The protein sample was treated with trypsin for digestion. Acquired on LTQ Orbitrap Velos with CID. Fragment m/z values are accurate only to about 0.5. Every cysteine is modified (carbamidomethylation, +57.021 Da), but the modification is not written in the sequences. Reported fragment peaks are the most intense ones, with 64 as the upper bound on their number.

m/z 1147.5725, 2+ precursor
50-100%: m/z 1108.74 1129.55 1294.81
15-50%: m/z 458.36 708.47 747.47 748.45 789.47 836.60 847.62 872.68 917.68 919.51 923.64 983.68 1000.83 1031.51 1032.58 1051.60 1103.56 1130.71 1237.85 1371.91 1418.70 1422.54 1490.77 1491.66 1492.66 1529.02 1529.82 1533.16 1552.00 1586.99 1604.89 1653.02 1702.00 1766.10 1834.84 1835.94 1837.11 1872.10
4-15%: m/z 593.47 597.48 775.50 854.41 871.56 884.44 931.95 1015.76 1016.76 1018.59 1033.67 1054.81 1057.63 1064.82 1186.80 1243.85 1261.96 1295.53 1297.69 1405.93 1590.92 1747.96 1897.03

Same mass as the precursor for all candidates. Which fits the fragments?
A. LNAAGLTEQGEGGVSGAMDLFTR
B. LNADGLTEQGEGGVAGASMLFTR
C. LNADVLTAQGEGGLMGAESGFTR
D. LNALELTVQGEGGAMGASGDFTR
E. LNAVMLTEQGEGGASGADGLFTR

E, which is LNAVMLTEQGEGGASGADGLFTR. The b and y ions that match come to 3 for A, 3 for B, 4 for C, 3 for D and 23 for E.

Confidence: fairly high, 90%
Interpreted peaks: 1294.81 is y14 | 1108.74 is y12 | 923.64 is y9 | 1371.91 is b14 | 836.60 is y8 | 1552.00 is y16 | 1000.83 is b9 | 1702.00 is b18 | 983.68 is b9-NH3 | 1872.10 is b20 | 1653.02 is y17 | 1766.10 is y18 | 708.47 is y6 | 1051.60 is y11 | 1237.85 is y13 | 1586.99 is b17 | 872.68 is b8 | 1897.03 is y19 | 593.47 is y5 | 1186.80 is b11 | 1243.85 is b12 | 1057.63 is b10